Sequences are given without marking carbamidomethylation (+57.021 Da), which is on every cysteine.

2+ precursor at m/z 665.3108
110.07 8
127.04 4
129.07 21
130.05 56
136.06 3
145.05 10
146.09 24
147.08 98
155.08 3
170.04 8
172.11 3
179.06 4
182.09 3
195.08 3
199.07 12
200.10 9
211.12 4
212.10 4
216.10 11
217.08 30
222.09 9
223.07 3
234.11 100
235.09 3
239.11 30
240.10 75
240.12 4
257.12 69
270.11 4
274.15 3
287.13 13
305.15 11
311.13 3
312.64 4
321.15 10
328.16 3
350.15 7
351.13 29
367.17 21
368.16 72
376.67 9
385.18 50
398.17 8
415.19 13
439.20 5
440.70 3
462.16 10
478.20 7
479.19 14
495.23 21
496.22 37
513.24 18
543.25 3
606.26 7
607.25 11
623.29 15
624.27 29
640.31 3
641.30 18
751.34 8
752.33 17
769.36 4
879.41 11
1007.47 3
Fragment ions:
| m/z | ion |
|---|---|
| 147.08 | y1 |
| 234.11 | y2 |
| 305.15 | y3 |
| 257.12 | b2 |
| 385.18 | b3 |
| 513.24 | b4 |
| 641.30 | b5 |
| 769.36 | b6 |
| 129.07 | y1-H2O |
| 130.05 | y1-NH3 |
| 216.10 | y2-H2O |
| 217.08 | y2-NH3 |
| 287.13 | y3-H2O |
| 415.19 | y4-H2O |
| 543.25 | y5-H2O |
| 239.11 | b2-H2O |
| 240.10 | b2-NH3 |
| 367.17 | b3-H2O |
| 368.16 | b3-NH3 |
| 495.23 | b4-H2O |
| 496.22 | b4-NH3 |
| 623.29 | b5-H2O |
| 624.27 | b5-NH3 |
| 751.34 | b6-H2O |
| 752.33 | b6-NH3 |
| 879.41 | b7-H2O |
| 1007.47 | b8-H2O |
| 172.11 | int QA-CO |
| 200.10 | int QA |
| 328.16 | int QQA |
Suggested sequence: QQQQQQQQASQ, probability 0.99
PTMs: none | Chemical formula: C51H84N20O22 | Monoisotopic mass: 1328.6069 Da | Share of listed intensity explained: 78% | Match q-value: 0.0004 | Precursor neutral mass: 1328.607 Da

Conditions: Species in the dataset: Spodoptera frugiperda and Trichoplusia ni. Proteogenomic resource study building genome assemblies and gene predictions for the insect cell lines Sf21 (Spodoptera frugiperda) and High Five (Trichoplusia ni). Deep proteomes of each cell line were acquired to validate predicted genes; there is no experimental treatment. Conditions of this sample: strain: Sf21; material: cells; extract: tryptic peptides, high pH reversed-phase prefractionated; method: MaxQuant Andromeda peak list, HCD FTMS. The protease here was trypsin. Charge deconvolution was applied to those fragments whose charge was readable.